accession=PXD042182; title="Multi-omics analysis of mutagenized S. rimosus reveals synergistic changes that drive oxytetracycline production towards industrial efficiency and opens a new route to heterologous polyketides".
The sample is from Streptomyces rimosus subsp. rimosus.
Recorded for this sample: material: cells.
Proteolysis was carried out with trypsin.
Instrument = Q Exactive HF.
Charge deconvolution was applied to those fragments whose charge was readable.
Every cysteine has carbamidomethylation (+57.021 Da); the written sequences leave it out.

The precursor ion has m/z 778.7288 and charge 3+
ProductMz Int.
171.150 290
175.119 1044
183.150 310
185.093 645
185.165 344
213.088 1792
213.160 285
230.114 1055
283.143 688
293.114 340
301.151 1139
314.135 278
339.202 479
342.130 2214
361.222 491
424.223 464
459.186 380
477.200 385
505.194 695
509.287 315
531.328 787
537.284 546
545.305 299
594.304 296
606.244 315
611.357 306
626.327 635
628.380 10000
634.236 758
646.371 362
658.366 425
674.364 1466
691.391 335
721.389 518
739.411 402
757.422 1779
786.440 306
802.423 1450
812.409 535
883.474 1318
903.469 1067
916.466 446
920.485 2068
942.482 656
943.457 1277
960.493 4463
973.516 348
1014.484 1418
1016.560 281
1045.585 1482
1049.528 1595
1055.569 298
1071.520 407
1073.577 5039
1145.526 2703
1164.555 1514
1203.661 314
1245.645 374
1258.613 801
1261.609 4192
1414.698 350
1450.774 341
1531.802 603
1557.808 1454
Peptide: [Gln->pyro-Glu]-QGVVGLHQTGIPDEYEPGLSVR
Estimated probability: 0.99
Modified residues: cyclisation to pyroglutamate on the N-terminus | Chemical formula: C103H160N28O34 | Theoretical neutral mass: 2333.1652 Da | Precursor error: -0.3 ppm | Share of listed intensity explained: 72% | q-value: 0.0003 | Organism: Streptomyces rimosus | Order not fixed by the main ion series: Q1-G5, L6-H7, G18-L19, S20-V21
Peak assignments: 175.119 y1 | 361.222 y3 | 531.328 y5 | 628.380 y6 | 757.422 y7 | 920.485 y8 | 1049.528 y9 | 1164.555 y10 | 1261.609 y11 | 424.223 b5 | 674.364 b7 | 802.423 b8 | 903.469 b9 | 960.493 b10 | 1073.577 b11 | 1414.698 b14 | 611.357 y6-NH3 | 739.411 y7-H2O | 942.482 b10-H2O | 943.457 b10-NH3 | 1055.569 b11-H2O | 646.371 a7 | 1045.585 a11 | 185.093 internal-PD-CO | 213.088 internal-PD | 230.114 internal-QT | 293.114 internal-EY | 342.130 internal-PDE | 505.194 internal-PDEY | 634.236 internal-PDEYE